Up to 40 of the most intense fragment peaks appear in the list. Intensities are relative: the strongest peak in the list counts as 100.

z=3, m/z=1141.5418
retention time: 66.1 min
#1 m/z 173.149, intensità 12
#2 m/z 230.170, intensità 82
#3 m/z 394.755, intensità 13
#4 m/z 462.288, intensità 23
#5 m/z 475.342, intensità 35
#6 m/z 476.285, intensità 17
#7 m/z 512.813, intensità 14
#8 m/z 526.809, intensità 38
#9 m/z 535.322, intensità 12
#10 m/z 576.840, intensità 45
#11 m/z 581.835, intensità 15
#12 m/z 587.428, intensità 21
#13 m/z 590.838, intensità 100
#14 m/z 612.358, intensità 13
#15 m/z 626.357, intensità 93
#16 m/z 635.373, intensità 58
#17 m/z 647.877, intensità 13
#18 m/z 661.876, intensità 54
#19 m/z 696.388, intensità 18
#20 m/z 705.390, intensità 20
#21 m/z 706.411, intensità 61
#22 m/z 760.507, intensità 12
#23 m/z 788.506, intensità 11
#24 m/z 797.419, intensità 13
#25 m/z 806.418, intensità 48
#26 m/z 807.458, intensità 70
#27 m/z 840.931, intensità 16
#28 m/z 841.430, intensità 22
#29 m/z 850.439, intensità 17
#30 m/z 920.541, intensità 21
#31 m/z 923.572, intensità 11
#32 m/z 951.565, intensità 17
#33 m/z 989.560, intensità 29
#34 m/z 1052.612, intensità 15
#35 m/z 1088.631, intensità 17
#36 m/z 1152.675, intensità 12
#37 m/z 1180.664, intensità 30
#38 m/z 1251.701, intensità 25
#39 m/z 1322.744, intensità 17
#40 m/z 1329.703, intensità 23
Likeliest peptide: [+229.1629]-K[+229.1629]GGSYTQAASSDS[+79.9663]AQGSDVS[+79.9663]LTAC[+57.0215]K[+229.1629]V [about even] or [+229.1629]-K[+229.1629]GGSYTQAASS[+79.9663]DSAQGSDVS[+79.9663]LTAC[+57.0215]K[+229.1629]V [less likely] or [+229.1629]-K[+229.1629]GGSYTQAAS[+79.9663]SDSAQGSDVS[+79.9663]LTAC[+57.0215]K[+229.1629]V [less likely] or [+229.1629]-K[+229.1629]GGSYTQAASSDSAQGS[+79.9663]DVS[+79.9663]LTAC[+57.0215]K[+229.1629]V [less likely]
The peaks do not settle the modification site.
Protein: HLA class I histocompatibility antigen, A alpha chain (HLA-A, P04439)
Ions assigned under the best match:
y2	475.342
y3	635.373
y4	706.411
y5	807.458
y6	920.541
b1	587.428
b4	788.506
b4(2+)	394.755
b5	951.565
b5(2+)	476.285
b6	1052.612
b6(2+)	526.809
b7	1180.664
b7(2+)	590.838
b8	1251.701
b8(2+)	626.357
b9	1322.744
b9(2+)	661.876
b10(2+)	705.390
b12(2+)	806.418
y7-H3PO4	989.560
y8-H3PO4	1088.631
b7-H2O(2+)	581.835
b10-H2O(2+)	696.388
b12-H2O(2+)	797.419
b13-H3PO4(2+)	840.931
a4	760.507
a5	923.572
a7	1152.675
tag ion	230.170
b13-H3PO4(2+) 13C	841.430

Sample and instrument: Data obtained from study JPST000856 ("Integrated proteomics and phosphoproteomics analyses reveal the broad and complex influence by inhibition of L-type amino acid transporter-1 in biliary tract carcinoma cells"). The origin of the sample is Homo sapiens. The proteins were cleaved with trypsin. Source instrument: Q Exactive.